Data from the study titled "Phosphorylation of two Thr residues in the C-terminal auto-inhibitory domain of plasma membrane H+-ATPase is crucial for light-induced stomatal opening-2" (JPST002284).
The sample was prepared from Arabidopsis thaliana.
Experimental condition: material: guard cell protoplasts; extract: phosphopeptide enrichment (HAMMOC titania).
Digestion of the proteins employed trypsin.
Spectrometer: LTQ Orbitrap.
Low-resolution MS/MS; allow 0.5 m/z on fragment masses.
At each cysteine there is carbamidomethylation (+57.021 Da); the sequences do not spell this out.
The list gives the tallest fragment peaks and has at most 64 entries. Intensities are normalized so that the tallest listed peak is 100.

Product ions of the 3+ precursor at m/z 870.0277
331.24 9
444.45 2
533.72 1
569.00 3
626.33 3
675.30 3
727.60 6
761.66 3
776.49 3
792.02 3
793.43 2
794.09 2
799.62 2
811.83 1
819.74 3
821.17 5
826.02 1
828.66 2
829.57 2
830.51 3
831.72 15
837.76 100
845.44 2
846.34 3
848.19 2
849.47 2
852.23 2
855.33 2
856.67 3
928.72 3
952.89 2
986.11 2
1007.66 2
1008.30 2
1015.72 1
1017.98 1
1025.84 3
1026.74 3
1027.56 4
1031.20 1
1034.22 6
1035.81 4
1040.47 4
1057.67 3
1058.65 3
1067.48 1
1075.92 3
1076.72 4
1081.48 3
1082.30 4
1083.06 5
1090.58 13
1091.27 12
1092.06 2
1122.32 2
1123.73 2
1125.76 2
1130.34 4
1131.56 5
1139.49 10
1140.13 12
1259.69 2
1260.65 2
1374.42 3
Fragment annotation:
* 331.24 = y3
* 444.45 = y4
* 1057.67 = y9
* 792.02 = y14^2+
* 856.67 = y15^2+
* 675.30 = b13^2+
* 776.49 = b15^2+
* 1083.06 = b20^2+
* 569.00 = b12-98^2+
* 626.33 = b13-98^2+
* 828.66 = b17-98^2+
* 1034.22 = b20-98^2+
* 1090.58 = b21-98^2+
* 837.76 = precursor-98^3+
Best candidate: GGDVES[+79.9663]GKSEHADSDSDTFYIPSK
Est. probability: 0.75
Close rivals: GGDVESGKS[+79.9663]EHADSDSDTFYIPSK - 0.20
The fragments leave the site open.
Neutral mass: 2607.061 Da